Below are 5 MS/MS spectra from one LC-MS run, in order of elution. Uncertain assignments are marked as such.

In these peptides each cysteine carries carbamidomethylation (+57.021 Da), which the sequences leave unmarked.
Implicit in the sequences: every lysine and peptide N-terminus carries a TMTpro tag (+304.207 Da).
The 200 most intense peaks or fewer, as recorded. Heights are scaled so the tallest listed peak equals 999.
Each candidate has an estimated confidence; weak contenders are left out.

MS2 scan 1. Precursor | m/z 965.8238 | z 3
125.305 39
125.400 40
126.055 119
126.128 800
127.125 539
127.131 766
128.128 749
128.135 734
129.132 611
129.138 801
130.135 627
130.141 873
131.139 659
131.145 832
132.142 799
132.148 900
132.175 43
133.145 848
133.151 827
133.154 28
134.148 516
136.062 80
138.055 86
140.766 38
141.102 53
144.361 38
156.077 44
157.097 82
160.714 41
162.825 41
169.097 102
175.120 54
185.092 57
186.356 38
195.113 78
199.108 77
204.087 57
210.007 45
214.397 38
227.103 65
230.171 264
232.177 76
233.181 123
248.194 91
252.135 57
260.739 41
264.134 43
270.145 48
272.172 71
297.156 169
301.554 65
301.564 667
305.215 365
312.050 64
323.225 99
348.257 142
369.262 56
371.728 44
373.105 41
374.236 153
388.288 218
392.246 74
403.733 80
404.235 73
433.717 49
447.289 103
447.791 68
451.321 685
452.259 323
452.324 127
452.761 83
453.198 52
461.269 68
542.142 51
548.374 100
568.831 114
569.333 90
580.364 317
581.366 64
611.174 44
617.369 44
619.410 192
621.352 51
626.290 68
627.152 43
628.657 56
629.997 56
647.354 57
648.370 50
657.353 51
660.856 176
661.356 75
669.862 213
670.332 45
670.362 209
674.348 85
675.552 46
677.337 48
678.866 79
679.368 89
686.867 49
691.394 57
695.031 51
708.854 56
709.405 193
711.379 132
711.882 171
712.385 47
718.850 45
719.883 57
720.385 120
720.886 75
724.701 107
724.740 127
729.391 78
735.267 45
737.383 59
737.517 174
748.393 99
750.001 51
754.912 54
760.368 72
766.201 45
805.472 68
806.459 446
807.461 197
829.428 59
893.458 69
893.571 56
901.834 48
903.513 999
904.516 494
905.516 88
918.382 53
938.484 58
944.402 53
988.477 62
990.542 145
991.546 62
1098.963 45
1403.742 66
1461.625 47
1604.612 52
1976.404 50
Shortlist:
- KSS(+79.97)QDSDTPAQASPPEEK with an M+1 precursor (confidence 0.80)
- KS(+79.97)SQDSDTPAQASPPEEK with an M+1 precursor (confidence 0.15)
Taxon: Mus musculus
Peaks accounted for (best match): y1 451.321 | y2 580.364 | y3 709.405 | y4 806.459 | y4++ 403.733 | y5 903.513 | y5++ 452.259 | y6 990.542 | y10++ 679.368 | b1 737.517 | b1++ 369.262 | b7++ 718.850 | y3-H2O 691.394 | b3-H3PO4 893.571 | b3-H3PO4++ 447.289 | b5-H3PO4++ 568.831 | b7-H3PO4++ 669.862 | b8-H3PO4++ 720.385 | b8-H2O++ 760.368 | int. TPA-H2O 252.135 | int. TPA 270.145 | int. PAQ 297.156 | int. PPEE 453.198 | intact tag 305.215 | tag reporter 126.128 | tag reporter 127.125 | tag reporter 127.131 | tag reporter 128.128 | tag reporter 128.135 | tag reporter 129.132 | tag reporter 129.138 | tag reporter 130.135 | tag reporter 130.141 | tag reporter 131.139 | tag reporter 131.145 | tag reporter 132.142 | tag reporter 132.148 | tag reporter 133.145 | tag reporter 133.151 | tag reporter 133.154 | tag reporter 134.148 | y4++ isotope 404.235 | b3-H3PO4++ isotope 447.791 | y1 isotope 452.324 | y5++ isotope 452.761 | b5-H3PO4++ isotope 569.333 | y2 isotope 581.366 | b7-H3PO4++ isotope 670.362 | b8-H3PO4++ isotope 720.886 | y4 isotope 807.461 | y5 isotope 904.516 | y5 2nd isotope 905.516 | y6 isotope 991.546

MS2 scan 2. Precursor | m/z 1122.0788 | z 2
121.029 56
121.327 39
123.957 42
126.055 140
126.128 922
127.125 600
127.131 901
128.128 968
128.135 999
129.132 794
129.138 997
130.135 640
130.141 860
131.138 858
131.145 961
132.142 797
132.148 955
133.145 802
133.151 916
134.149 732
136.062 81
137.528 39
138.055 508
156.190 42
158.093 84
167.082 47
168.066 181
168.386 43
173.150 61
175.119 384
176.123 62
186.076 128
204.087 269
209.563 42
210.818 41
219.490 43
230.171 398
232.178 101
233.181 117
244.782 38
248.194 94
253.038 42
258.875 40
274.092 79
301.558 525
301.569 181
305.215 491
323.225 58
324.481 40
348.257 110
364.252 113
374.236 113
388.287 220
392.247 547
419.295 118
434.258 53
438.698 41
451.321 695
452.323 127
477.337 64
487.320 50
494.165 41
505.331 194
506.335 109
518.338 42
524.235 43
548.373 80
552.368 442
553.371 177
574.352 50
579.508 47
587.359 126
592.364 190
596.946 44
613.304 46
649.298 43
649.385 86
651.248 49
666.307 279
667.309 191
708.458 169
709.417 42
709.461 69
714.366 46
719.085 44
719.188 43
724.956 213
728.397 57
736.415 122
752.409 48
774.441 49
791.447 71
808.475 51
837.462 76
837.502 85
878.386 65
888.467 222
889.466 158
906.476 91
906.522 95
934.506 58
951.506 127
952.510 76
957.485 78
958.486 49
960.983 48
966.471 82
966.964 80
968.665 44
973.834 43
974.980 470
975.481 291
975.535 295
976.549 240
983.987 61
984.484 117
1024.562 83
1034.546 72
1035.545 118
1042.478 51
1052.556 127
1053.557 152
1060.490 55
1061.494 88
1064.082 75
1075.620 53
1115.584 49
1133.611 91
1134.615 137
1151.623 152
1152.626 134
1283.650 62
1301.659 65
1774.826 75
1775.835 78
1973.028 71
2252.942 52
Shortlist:
- SLSGSTNTVSS(+79.97)EGVTK with an M+1 precursor (confidence 0.95)
Calculated monoisotopic mass: 2241.1387 Da
Taxon: Mus musculus
Peaks accounted for: y1 451.321 | y2 552.368 | y4 708.458 | y5 837.502 | b1 392.247 | b2 505.331 | b3 592.364 | b4 649.385 | b5 736.415 | b6 837.462 | b7 951.506 | b8 1052.556 | b9 1151.623 | y6-H3PO4 906.522 | b2-H2O 487.320 | b3-H2O 574.352 | b8-H2O 1034.546 | b9-H2O 1133.611 | a1 364.252 | a2 477.337 | a8 1024.562 | intact tag 305.215 | tag reporter 126.128 | tag reporter 127.125 | tag reporter 127.131 | tag reporter 128.128 | tag reporter 128.135 | tag reporter 129.132 | tag reporter 129.138 | tag reporter 130.135 | tag reporter 130.141 | tag reporter 131.138 | tag reporter 131.145 | tag reporter 132.142 | tag reporter 132.148 | tag reporter 133.145 | tag reporter 133.151 | tag reporter 134.149 | y1 isotope 452.323 | b2 isotope 506.335 | y2 isotope 553.371 | y4 isotope 709.461 | b7 isotope 952.510 | b8-H2O isotope 1035.545 | b8 isotope 1053.557 | b9-H2O isotope 1134.615 | b9 isotope 1152.626

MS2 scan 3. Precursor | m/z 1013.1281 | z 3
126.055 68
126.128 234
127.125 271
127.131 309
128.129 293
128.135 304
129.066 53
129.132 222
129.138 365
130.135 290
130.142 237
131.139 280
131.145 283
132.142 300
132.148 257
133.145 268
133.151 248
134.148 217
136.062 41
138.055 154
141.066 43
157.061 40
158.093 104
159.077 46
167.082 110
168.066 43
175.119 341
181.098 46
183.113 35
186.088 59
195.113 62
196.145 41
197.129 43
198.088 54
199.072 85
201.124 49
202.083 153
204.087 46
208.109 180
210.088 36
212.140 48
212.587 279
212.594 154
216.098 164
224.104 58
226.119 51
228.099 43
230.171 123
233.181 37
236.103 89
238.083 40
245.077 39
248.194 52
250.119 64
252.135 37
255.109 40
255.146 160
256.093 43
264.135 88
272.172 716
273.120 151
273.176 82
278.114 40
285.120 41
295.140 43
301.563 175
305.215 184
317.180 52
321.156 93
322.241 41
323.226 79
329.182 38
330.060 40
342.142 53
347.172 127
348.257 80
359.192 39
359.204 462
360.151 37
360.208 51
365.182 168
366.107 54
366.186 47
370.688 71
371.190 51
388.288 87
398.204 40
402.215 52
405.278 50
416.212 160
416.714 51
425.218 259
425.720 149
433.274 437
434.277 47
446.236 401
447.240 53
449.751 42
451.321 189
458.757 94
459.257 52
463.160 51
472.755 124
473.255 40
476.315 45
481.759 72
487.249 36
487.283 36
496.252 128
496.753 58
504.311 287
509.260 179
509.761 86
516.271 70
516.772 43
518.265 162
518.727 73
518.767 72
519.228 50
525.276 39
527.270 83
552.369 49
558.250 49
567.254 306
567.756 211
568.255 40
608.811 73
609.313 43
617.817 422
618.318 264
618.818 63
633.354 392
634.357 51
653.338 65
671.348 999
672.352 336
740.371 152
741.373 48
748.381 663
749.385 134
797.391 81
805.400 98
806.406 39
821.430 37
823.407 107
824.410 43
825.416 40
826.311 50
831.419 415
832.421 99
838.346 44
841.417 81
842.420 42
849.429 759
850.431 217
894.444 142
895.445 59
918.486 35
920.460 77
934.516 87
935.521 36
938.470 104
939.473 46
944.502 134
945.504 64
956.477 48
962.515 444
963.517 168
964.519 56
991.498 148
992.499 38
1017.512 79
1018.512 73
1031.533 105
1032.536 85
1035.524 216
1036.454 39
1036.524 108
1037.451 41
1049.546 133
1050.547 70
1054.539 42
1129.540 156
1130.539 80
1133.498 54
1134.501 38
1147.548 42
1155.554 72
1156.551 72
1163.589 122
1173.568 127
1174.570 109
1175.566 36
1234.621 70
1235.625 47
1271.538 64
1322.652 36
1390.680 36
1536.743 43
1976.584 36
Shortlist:
- QAEDTISNASSQLSS(+79.97)PPTS(+79.97)PQSSPR with an M+1 precursor (confidence 0.80)
- QAEDTISNASSQLS(+79.97)SPPTS(+79.97)PQSSPR with an M+1 precursor (confidence 0.15)
Taxon: Mus musculus
Peaks accounted for (best match): y1 175.119 | y2 272.172 | y3 359.204 | y4 446.236 | y6 671.348 | y7 838.346 | y9 1036.454 | y9++ 518.727 | y10 1133.498 | y10++ 567.254 | b1 433.274 | b2 504.311 | b3 633.354 | b4 748.381 | b5 849.429 | b6 962.515 | b7 1049.546 | b8 1163.589 | b9 1234.621 | b12 1536.743 | y1-NH3 158.093 | y2-NH3 255.146 | y6-H2O 653.338 | y7-H3PO4 740.371 | y7-H3PO4++ 370.688 | y8-H3PO4 841.417 | y9-H3PO4 938.470 | y10-H3PO4 1035.524 | y10-H3PO4++ 518.265 | y10-H2O++ 558.250 | b2-NH3 487.283 | b5-H2O 831.419 | b6-H2O 944.502 | b7-H2O 1031.533 | b11-H2O 1390.680 | a1 405.278 | a2 476.315 | a5 821.430 | a6 934.516 | int. AS-H2O 141.066 | int. AS 159.077 | int. IS-H2O 183.113 | int. NA 186.088 | int. PP 195.113 | int. SQ-H2O 198.088 | int. IS 201.124 | int. SN 202.083 | int. SQ 216.098 | int. PQ 226.119 | int. ED 245.077 | int. SNA-H2O 255.109 | int. SNA 273.120 | int. SQL 329.182 | int. SNAS 360.151 | int. PTS(+79.97) 366.107 | int. TISN 416.212 | int. S(+79.97)PPT 463.160 | intact tag 305.215 | tag reporter 126.128 | tag reporter 127.125 | tag reporter 127.131 | tag reporter 128.129 | tag reporter 128.135 | tag reporter 129.132 | tag reporter 129.138 | tag reporter 130.135 | tag reporter 130.142 | tag reporter 131.139 | tag reporter 131.145 | tag reporter 132.142 | tag reporter 132.148 | tag reporter 133.145 | tag reporter 133.151 | tag reporter 134.148 | y2 isotope 273.176 | y3 isotope 360.208 | y7-H3PO4++ isotope 371.190 | b1 isotope 434.277 | y4 isotope 447.240 | y10-H3PO4++ isotope 518.767 | y9++ isotope 519.228 | y10++ isotope 567.756 | y10++ 2nd isotope 568.255 | b3 isotope 634.357 | y6 isotope 672.352 | y7-H3PO4 isotope 741.373 | b4 isotope 749.385 | b5-H2O isotope 832.421 | y8-H3PO4 isotope 842.420 | b5 isotope 850.431 | a6 isotope 935.521 | y9-H3PO4 isotope 939.473 | b6-H2O isotope 945.504 | b6 isotope 963.517 | b6 2nd isotope 964.519 | b7-H2O isotope 1032.536 | y10-H3PO4 isotope 1036.524 | y9 isotope 1037.451 | b7 isotope 1050.547 | y10 isotope 1134.501 | b9 isotope 1235.625

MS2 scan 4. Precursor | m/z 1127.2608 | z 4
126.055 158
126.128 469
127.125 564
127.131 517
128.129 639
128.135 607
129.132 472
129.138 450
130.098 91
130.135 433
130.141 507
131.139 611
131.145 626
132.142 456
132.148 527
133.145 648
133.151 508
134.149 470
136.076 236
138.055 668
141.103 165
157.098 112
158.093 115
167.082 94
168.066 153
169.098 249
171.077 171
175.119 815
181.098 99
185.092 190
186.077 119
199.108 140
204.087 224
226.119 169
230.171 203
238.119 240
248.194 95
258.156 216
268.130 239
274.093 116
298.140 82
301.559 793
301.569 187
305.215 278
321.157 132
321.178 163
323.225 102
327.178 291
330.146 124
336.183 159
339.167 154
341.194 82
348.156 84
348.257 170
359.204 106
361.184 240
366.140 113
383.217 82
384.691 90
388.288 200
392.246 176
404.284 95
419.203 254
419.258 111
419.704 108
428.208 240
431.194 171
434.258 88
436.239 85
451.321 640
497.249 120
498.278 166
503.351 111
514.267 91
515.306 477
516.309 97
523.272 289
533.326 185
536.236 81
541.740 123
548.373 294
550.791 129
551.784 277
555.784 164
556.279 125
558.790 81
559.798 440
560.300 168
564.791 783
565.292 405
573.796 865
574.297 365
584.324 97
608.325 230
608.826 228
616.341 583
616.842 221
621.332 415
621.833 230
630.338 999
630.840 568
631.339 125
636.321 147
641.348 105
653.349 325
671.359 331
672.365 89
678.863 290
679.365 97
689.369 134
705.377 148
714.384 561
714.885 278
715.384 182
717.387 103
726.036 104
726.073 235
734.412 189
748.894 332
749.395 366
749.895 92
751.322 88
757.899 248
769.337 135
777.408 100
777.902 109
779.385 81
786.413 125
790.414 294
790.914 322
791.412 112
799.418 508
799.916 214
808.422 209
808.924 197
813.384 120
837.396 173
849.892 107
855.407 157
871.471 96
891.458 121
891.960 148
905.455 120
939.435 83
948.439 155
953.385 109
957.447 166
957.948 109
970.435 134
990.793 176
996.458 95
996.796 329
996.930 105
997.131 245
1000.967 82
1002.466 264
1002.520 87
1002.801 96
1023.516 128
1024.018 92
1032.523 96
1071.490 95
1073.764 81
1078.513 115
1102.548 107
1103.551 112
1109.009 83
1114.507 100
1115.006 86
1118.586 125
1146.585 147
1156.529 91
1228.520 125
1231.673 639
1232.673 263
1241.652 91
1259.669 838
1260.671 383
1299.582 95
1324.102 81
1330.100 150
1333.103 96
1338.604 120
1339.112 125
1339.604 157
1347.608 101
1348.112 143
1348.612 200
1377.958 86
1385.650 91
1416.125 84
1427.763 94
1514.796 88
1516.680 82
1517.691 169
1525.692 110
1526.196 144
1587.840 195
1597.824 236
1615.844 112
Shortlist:
- SRGEHSSTLPASTPS(+79.97)YTSGTSPTSLSSLEEDSDS(+79.97)SPSRR with an M+1 precursor (confidence 0.25)
- SRGEHSSTLPASTPSYTS(+79.97)GTSPTSLSSLEEDSDSS(+79.97)PSRR with an M+1 precursor (confidence 0.20)
- SRGEHSSTLPAST(+79.97)PSYTSGTSPTSLSSLEEDSDS(+79.97)SPSRR with an M+1 precursor (confidence 0.15)
- SRGEHSSTLPASTPSYTSGTS(+79.97)PTSLSSLEEDSDS(+79.97)SPSRR with an M+1 precursor (confidence 0.05)
Peaks accounted for (best match): y1 175.119 | y4 515.306 | y4++ 258.156 | y6 769.337 | b1 392.246 | b4 734.412 | b5 871.471 | b5++ 436.239 | b7++ 523.272 | b8 1146.585 | b8++ 573.796 | b9 1259.669 | b9++ 630.338 | b10++ 678.863 | b11 1427.763 | b11++ 714.384 | b12 1514.796 | b12++ 757.899 | b13 1615.844 | b13++ 808.422 | y1-NH3 158.093 | y4-NH3 498.278 | y5-H2O 584.324 | y6-H3PO4 671.359 | y6-H2O 751.322 | y6-H3PO4++ 336.183 | y8-H2O 953.385 | b4-NH3 717.387 | b7-H2O++ 514.267 | b8-H2O++ 564.791 | b9-H2O 1241.652 | b9-H2O++ 621.332 | b11-H2O++ 705.377 | b12-H2O++ 748.894 | b13-H2O 1597.824 | b13-H2O++ 799.418 | b15-H3PO4++ 891.458 | b17-H3PO4++ 1023.516 | a8 1118.586 | a9 1231.673 | a13 1587.840 | int. PA-CO 141.103 | int. SP-CO 157.098 | int. SP-H2O 167.082 | int. PA 169.098 | int. TP-H2O 181.098 | int. SP 185.092 | int. TP 199.108 | int. PSR 341.194 | imm(Y) 136.076 | intact tag 305.215 | tag reporter 126.128 | tag reporter 127.125 | tag reporter 127.131 | tag reporter 128.129 | tag reporter 128.135 | tag reporter 129.132 | tag reporter 129.138 | tag reporter 130.135 | tag reporter 130.141 | tag reporter 131.139 | tag reporter 131.145 | tag reporter 132.142 | tag reporter 132.148 | tag reporter 133.145 | tag reporter 133.151 | tag reporter 134.149 | y4 isotope 516.309 | b8-H2O++ isotope 565.292 | b8++ isotope 574.297 | b9-H2O++ isotope 621.833 | b9++ isotope 630.840 | b9++ 2nd isotope 631.339 | y6-H3PO4 isotope 672.365 | b10++ isotope 679.365 | b11++ isotope 714.885 | b11++ 2nd isotope 715.384 | b12-H2O++ isotope 749.395 | b12-H2O++ 2nd isotope 749.895 | b13-H2O++ isotope 799.916 | b13++ isotope 808.924 | b15-H3PO4++ isotope 891.960 | b17-H3PO4++ isotope 1024.018 | a9 isotope 1232.673 | b9 isotope 1260.671

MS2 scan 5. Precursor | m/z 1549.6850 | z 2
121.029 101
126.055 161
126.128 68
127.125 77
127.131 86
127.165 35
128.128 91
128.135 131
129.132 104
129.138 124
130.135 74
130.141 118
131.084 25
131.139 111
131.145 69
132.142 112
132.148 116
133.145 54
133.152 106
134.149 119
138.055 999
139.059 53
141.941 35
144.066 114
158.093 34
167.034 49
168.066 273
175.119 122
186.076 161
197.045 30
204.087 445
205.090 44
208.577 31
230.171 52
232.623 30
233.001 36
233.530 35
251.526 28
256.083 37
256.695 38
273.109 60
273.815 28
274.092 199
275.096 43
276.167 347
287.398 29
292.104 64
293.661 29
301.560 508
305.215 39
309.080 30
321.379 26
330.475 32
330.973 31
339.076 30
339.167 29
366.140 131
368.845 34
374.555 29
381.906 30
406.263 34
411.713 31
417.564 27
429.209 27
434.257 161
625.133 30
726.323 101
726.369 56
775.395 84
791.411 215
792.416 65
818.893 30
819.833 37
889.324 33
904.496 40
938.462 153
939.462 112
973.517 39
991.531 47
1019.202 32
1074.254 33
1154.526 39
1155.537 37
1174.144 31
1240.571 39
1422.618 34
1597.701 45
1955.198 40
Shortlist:
- EIEDLSQSQS(+79.97)PESETDYPVSTDTR with an M+1 precursor (confidence 0.30)
- EIEDLSQS(+79.97)QSPESETDYPVSTDTR with an M+1 precursor (confidence 0.20)
- EIEDLSQS(+79.97)Q(+0.98)SPESETDYPVSTDTR (confidence 0.15)
- EIEDLSQ(+0.98)S(+79.97)QSPESETDYPVSTDTR (confidence 0.10)
Peaks accounted for (best match): y1 175.119 | y2 276.167 | y7 775.395 | y8 938.462 | y10 1154.526 | b1 434.257 | b4 791.411 | b5 904.496 | b6 991.531 | y1-NH3 158.093 | b6-H2O 973.517 | a1 406.263 | intact tag 305.215 | tag reporter 126.128 | tag reporter 127.125 | tag reporter 127.131 | tag reporter 128.128 | tag reporter 128.135 | tag reporter 129.132 | tag reporter 129.138 | tag reporter 130.135 | tag reporter 130.141 | tag reporter 131.139 | tag reporter 131.145 | tag reporter 132.142 | tag reporter 132.148 | tag reporter 133.145 | tag reporter 133.152 | tag reporter 134.149 | b4 isotope 792.416 | y8 isotope 939.462 | y10 isotope 1155.537

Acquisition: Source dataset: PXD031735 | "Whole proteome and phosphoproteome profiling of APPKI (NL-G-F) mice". Species of origin: Mus musculus. The protease used was trypsin. Instrument and fragmentation method: Q Exactive HF, HCD.